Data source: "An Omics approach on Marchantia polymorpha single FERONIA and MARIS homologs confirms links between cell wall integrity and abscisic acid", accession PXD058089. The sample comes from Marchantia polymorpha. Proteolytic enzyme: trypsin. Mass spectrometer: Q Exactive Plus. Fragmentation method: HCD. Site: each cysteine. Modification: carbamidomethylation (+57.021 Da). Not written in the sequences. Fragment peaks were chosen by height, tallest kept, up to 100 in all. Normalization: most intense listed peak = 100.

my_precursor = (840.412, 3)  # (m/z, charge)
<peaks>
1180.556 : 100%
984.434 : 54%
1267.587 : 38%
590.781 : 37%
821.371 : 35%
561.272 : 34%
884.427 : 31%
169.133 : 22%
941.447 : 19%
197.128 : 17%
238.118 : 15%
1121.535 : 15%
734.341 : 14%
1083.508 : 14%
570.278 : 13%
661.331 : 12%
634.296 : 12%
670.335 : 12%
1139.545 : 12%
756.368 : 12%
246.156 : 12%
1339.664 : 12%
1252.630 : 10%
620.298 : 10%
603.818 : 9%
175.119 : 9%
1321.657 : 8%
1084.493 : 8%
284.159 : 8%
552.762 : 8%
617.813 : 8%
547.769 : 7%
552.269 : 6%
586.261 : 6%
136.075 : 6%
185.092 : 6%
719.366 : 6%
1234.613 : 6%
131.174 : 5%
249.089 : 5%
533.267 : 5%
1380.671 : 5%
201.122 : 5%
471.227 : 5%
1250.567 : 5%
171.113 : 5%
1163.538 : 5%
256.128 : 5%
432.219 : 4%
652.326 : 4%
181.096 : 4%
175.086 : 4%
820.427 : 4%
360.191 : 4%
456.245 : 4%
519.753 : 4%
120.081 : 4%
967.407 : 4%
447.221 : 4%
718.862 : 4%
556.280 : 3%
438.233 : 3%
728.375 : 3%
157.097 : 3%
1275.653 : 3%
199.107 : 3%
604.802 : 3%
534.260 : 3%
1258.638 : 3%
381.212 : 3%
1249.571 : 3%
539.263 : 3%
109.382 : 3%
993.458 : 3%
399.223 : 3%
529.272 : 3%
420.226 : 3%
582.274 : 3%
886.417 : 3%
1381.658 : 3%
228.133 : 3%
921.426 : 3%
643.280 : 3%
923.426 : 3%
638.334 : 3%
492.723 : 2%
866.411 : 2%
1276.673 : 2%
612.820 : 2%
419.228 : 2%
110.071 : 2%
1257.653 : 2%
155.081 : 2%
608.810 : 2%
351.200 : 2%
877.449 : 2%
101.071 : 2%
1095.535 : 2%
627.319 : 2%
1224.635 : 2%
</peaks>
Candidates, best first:
* M[Oxidation]TSLHGLQGPTISPVYSNSTGEAR [0.99]
Mods: oxidation on M1; Elemental formula: C106H171N31O38S; Share of listed intensity explained: 85%; Bonds covered: 19 of 23; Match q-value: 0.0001; Measured neutral mass: 2518.214 Da; Residues whose order the peaks leave open: M1-T2, S3-H5, G21-E22
Assignments: y1 175.119, y2 246.156, y4 432.219, y5 533.267, y6 620.298, y7 734.341, y8 821.371, y9 984.434, y9(2+) 492.723, y10 1083.508, y11 1180.556, y11(2+) 590.781, y12 1267.587, y12(2+) 634.296, y13 1380.671, b2 249.089, b5 586.261, b6 643.280, b7 756.368, b8 884.427, b9 941.447, b9(2+) 471.227, b10(2+) 519.753, b11 1139.545, b11(2+) 570.278, b12 1252.630, b13 1339.664, b13(2+) 670.335, b14(2+) 718.862, y9-17 967.407, y11-17 1163.538, y11-17(2+) 582.274, y12-18 1249.571, y12-17 1250.567, b2-64 185.092, b8-64 820.427, b8-18 866.411, b9-64 877.449, b11-18 1121.535, b11-18(2+) 561.272, b12-18 1234.613, b12-18(2+) 617.813, b13-18 1321.657, b13-18(2+) 661.331, a7 728.375, a12 1224.635, internal GP 155.081, internal PV-28 169.133, internal GL 171.113, internal PT-18 181.096, internal PV 197.128, internal PT 199.107, internal SL 201.122, internal GPT-18 238.118, internal GPT 256.128, internal SPV 284.159, internal PVY 360.191, internal PTIS 399.223, internal SPVY 447.221, imm. Q 101.071, imm. H 110.071, imm. Y 136.075, b14(2+) isotope 719.366